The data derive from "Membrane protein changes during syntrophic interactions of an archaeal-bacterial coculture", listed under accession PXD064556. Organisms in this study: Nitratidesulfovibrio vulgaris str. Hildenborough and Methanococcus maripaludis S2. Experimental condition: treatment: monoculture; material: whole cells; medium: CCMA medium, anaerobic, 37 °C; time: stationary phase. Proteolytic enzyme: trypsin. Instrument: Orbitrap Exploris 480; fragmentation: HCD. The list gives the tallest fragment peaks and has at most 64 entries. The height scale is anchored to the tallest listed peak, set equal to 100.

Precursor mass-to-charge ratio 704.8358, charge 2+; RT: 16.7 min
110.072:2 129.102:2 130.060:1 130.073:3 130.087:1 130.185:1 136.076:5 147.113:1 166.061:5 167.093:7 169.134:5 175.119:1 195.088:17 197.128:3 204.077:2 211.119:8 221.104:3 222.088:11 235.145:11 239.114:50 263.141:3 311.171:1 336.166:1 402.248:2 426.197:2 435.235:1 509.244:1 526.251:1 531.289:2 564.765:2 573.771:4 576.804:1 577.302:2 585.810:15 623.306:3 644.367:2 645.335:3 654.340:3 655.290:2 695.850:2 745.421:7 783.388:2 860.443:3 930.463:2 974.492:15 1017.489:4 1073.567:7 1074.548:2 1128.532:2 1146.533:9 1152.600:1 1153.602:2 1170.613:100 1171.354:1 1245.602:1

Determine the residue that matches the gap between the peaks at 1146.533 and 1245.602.
A residue mass of 99.068, that of valine (V), matches the observed gap of 99.069.

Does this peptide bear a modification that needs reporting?
The answer is no.

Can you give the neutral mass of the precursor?
M = (m/z − 1.00728) × 2 = 1407.657 Da.

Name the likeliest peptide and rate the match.
YVESFKEYSEK
Match confidence: confident

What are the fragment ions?
y1-H2O 129.102
y1-NH3 130.087
imm(Y) 136.076
y1 147.113
a2 235.145
b2 263.141
y8++ 509.244
y4 526.251
y9-H2O++ 564.765
y9++ 573.771
y10++ 623.306
y5 655.290
y6 783.388
y7 930.463
y8 1017.489
y9-H2O 1128.532
y9 1146.533
y10 1245.602
Likely co-fragmented peptide: THPVNDTIENLR (2+, m/z 704.87): y1 175.119, b2 239.114, b3 336.166, y3 402.248, b4 435.235, y4 531.289, y6 745.421, y7 860.443, y8 974.492, y10 1170.613